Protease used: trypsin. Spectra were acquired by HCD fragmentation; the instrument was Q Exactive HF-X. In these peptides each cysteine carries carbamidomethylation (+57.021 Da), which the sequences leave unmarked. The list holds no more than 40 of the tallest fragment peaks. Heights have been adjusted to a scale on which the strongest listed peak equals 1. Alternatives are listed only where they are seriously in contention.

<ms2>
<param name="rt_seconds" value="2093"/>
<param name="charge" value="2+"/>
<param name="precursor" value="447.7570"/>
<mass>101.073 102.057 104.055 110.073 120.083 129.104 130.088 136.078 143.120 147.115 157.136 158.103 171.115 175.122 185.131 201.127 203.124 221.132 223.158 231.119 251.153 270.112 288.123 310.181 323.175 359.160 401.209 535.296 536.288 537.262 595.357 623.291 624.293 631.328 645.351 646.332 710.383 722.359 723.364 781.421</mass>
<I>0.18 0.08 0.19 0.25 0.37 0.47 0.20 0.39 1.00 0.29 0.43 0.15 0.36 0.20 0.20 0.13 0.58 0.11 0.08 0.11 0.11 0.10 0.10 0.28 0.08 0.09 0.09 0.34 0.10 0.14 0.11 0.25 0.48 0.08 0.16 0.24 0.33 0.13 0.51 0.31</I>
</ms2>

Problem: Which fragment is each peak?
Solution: 129.104: y_1-H2O; 130.088: y_1-NH3; 136.078: imm Y; 147.115: y_1; 157.136: a_2; 185.131: b_2; 270.112: internal-ADT-H2O; 288.123: internal-ADT; 310.181: y_2; 359.160: internal-ADTA; 401.209: b_4; 595.357: y_5; 710.383: y_6; 781.421: y_7

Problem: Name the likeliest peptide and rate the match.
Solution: LADTAIYK
Chance of being right: 0.99
Other contenders: none in contention

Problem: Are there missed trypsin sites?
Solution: Missed sites: 0.

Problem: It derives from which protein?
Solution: Nuclease SbcCD subunit C (BTBSAS_190030, A0A2X0S0K7, Brochothrix thermosphacta), residues 179 to 186; the same sequence is also encoded elsewhere (other genes: 1).